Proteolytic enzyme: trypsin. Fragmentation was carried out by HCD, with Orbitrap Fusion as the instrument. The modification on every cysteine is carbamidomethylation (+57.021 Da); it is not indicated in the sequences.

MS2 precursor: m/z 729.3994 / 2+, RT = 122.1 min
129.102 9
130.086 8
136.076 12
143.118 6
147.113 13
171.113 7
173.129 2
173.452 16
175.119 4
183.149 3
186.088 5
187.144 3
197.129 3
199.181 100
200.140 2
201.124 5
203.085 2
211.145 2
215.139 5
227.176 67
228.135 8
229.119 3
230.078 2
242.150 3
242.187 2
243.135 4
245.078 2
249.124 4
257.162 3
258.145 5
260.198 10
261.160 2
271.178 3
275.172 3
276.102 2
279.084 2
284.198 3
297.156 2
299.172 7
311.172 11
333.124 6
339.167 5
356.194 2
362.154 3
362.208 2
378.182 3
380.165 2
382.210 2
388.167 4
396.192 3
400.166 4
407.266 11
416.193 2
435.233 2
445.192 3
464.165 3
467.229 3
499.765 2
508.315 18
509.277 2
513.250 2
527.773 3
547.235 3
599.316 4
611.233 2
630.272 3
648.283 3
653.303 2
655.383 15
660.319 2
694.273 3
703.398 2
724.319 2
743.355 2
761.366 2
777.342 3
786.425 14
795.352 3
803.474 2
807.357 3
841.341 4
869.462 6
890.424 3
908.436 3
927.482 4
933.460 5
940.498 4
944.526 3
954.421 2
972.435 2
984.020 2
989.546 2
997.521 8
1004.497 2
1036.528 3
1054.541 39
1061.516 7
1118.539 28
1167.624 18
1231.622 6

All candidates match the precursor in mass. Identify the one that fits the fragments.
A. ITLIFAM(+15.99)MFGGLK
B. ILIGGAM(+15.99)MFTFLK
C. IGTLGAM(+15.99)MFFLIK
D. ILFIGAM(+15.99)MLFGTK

B (ILIGGAM(+15.99)MFTFLK). Ion matches (b and y): 3 for A, 13 for B, 3 for C and 3 for D.

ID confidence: secure
Matched peaks: 129.10 y(1)-H2O | 130.09 y(1)-NH3 | 143.12 internal-IG-CO | 147.11 y(1) | 171.11 internal-IG | 186.09 internal-GGA | 199.18 a(2) | 227.18 b(2) | 228.14 internal-IGG | 242.19 y(2)-H2O | 249.12 internal-FT | 260.20 y(2) | 261.16 internal-FL | 276.10 internal-GAM(+15.99) | 279.08 internal-M(+15.99)M | 284.20 internal-LIG | 299.17 internal-IGGA | 333.12 internal-GGAM(+15.99) | 362.15 internal-MFT-H2O | 362.21 internal-TFL | 378.18 internal-FTF-H2O | 380.17 internal-MFT | 396.19 internal-FTF | 407.27 y(3) | 435.23 y(7)-CH4SO++ | 467.23 y(7)++ | 508.32 y(4) | 509.28 internal-FTFL | 655.38 y(5) | 786.43 y(6) | 869.46 y(7)-CH4SO | 933.46 y(7) | 940.50 y(8)-CH4SO | 997.52 y(9)-CH4SO | 1004.50 y(8) | 1054.54 y(10)-CH4SO | 1061.52 y(9) | 1118.54 y(10) | 1167.62 y(11)-CH4SO | 1231.62 y(11)